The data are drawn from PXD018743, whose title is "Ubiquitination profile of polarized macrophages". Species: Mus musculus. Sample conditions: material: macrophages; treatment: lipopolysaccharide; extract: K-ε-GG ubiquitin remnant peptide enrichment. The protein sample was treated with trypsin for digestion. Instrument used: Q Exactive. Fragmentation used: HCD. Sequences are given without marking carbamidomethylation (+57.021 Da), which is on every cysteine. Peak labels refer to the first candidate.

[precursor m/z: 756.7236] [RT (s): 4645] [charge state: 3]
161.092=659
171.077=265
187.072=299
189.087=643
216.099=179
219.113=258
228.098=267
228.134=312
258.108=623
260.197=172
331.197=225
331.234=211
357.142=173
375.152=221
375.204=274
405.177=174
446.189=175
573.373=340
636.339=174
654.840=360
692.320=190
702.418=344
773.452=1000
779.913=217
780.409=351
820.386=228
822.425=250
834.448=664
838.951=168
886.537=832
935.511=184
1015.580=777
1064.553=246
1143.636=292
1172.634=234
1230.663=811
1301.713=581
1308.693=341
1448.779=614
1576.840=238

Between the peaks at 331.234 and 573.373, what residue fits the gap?
The gap comes to 242.139. The residue that fits is lysine (K) with a diglycine remnant of ubiquitin, residue mass 242.138.

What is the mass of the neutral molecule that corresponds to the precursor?
From (m/z − 1.00728) × 3 we get 2267.149 Da.

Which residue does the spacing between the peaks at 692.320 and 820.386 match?
A gap of 128.066 fits glutamine (Q), residue mass 128.059.

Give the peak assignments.
161.092: a2
171.077: b2-H2O
187.072: GE internal
189.087: b2
216.099: SQ internal
219.113: AF internal
228.098: b3-H2O
228.134: VQ internal
258.108: QE internal
260.197: y2
331.234: y3
357.142: b4-H2O
375.152: b4
375.204: FVQ internal
405.177: GEAF internal
446.189: b5
573.373: y4
692.320: b7
702.418: y5
773.452: y6
779.913: y13-H2O 2+
780.409: y13-NH3 2+
820.386: b8
886.537: y7
1015.580: y8
1143.636: y9
1230.663: y10
1301.713: y11
1448.779: y12
1576.840: y13

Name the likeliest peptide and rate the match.
STGEAFVQFASQEIAEK[GG]ALK (confidence 0.99)

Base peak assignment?
Ion y6 is the peak at m/z 773.452: the last 6 residues (AEKALK), charge 1+.

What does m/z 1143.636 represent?
The signal at m/z 1143.636 is annotated y9: the last 9 residues (QEIAEKALK), charge 1+.